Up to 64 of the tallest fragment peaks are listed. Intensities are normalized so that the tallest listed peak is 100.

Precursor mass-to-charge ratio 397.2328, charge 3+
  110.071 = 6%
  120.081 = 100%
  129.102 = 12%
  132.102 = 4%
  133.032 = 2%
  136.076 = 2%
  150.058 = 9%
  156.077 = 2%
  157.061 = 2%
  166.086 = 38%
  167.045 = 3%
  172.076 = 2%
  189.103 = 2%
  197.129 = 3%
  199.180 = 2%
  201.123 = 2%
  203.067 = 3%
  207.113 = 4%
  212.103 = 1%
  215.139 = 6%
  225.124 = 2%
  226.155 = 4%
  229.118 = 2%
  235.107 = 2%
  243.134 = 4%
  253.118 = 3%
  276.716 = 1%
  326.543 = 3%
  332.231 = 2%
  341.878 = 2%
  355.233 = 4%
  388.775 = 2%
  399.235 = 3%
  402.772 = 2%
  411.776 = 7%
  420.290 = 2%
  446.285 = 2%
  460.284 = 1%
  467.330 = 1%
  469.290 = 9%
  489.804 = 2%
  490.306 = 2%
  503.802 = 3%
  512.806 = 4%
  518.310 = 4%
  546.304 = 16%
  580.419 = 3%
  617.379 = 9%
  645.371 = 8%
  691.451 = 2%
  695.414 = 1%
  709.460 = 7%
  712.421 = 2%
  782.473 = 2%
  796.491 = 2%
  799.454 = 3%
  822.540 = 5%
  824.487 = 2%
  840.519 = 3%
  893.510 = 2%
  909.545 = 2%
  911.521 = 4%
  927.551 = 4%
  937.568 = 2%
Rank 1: PKKLLELDSF
Reliability: 98%
PTMs: none
Molecular formula: C56H92N12O16
Monoisotopic mass: 1188.6754 Da
From protein: Proteasome activator complex subunit 3 (PSME3, P61289)
Residues: 35-44
Organism: Homo sapiens
Observed mass: 1188.677 Da
Order taken from the database: P1-K2, K3-L4
Ion assignments:
  110.071 = 6% "unknown"
  120.081 = 100% "immonium F"
  129.102 = 12% "unknown"
  132.102 = 4% "unknown"
  133.032 = 2% "unknown"
  136.076 = 2% "unknown"
  150.058 = 9% "unknown"
  156.077 = 2% "unknown"
  157.061 = 2% "unknown"
  166.086 = 38% "y1"
  167.045 = 3% "unknown"
  172.076 = 2% "unknown"
  189.103 = 2% "unknown"
  197.129 = 3% "unknown"
  199.180 = 2% "unknown"
  201.123 = 2% "internal LD-28"
  203.067 = 3% "internal DS"
  207.113 = 4% "unknown"
  212.103 = 1% "unknown"
  215.139 = 6% "internal LE-28"
  225.124 = 2% "internal LE-18"
  226.155 = 4% "b2"
  229.118 = 2% "internal LD"
  235.107 = 2% "y2-18"
  243.134 = 4% "internal LE"
  253.118 = 3% "y2"
  276.716 = 1% "unknown"
  326.543 = 3% "unknown"
  332.231 = 2% "unknown"
  341.878 = 2% "unknown"
  355.233 = 4% "b6^2+"
  388.775 = 2% "unknown"
  399.235 = 3% "unknown"
  402.772 = 2% "b7-18^2+"
  411.776 = 7% "b7^2+"
  420.290 = 2% "unknown"
  446.285 = 2% "unknown"
  460.284 = 1% "b8-18^2+"
  467.330 = 1% "b4"
  469.290 = 9% "b8^2+"
  489.804 = 2% "unknown"
  490.306 = 2% "unknown"
  503.802 = 3% "b9-18^2+"
  512.806 = 4% "b9^2+"
  518.310 = 4% "unknown"
  546.304 = 16% "unknown"
  580.419 = 3% "b5"
  617.379 = 9% "unknown"
  645.371 = 8% "unknown"
  691.451 = 2% "b6-18"
  695.414 = 1% "unknown"
  709.460 = 7% "b6"
  712.421 = 2% "unknown"
  782.473 = 2% "unknown"
  796.491 = 2% "unknown"
  799.454 = 3% "unknown"
  822.540 = 5% "b7"
  824.487 = 2% "unknown"
  840.519 = 3% "unknown"
  893.510 = 2% "unknown"
  909.545 = 2% "unknown"
  911.521 = 4% "unknown"
  927.551 = 4% "unknown"
  937.568 = 2% "b8"

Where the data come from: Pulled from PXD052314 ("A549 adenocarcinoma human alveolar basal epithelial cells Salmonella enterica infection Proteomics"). The study's record names Escherichia coli and Homo sapiens. The study asks whether proteasome-derived peptides act as antimicrobial defense peptides and how proteasome composition changes during bacterial infection. A549 lung epithelial cells were infected with Salmonella enterica for 1 or 4 hours in triplicate and analysed by whole-cell shotgun proteomics, peptidomics of proteasome-derived peptides (MAPP) and proteasome pull-down proteomics. Recorded for this sample: strain: A549; material: cells. These peptides were analyzed without prior protease digestion. Spectra from Orbitrap Exploris 480, fragmentation method HCD.